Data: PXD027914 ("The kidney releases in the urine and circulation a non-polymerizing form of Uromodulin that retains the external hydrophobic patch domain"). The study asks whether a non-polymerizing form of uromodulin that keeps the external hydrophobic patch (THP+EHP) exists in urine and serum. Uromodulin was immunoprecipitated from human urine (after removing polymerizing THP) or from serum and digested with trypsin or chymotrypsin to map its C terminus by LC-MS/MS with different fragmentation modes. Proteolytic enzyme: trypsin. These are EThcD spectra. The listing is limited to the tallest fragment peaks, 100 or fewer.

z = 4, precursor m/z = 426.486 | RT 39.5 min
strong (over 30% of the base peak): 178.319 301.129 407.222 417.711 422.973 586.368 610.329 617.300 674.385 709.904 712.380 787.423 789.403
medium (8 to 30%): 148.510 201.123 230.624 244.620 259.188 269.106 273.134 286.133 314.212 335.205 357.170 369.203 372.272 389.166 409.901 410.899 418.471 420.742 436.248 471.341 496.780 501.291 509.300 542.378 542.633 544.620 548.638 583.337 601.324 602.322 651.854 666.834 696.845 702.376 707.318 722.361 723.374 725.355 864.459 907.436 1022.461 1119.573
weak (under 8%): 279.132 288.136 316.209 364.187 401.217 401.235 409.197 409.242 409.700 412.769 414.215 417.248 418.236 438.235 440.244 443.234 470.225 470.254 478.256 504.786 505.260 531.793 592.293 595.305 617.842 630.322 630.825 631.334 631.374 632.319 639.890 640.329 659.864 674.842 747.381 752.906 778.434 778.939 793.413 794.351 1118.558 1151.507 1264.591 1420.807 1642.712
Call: MHALIEKDYDVIKK
How sure: confident
Monoisotopic mass: 1701.9124 Da
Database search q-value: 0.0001
Residues whose order the peaks leave open: none
Ion assignments: 259.188 -> z2; 269.106 -> b2; 286.133 -> c2; 357.170 -> c3; 372.272 -> z3; 420.742 -> c7^2+; 470.254 -> c4; 471.341 -> z4; 478.256 -> c8^2+; 496.780 -> z8^2+; 504.786 -> y8^2+; 583.337 -> c5; 586.368 -> z5; 617.300 -> c10^2+; 617.842 -> z10^2+; 666.834 -> c11^2+; 674.385 -> z11^2+; 709.904 -> z12^2+; 712.380 -> c6; 723.374 -> c12^2+; 778.434 -> z13^2+; 778.939 -> z13^2+ 13C; 787.423 -> c13^2+; 864.459 -> z7; 1118.558 -> c9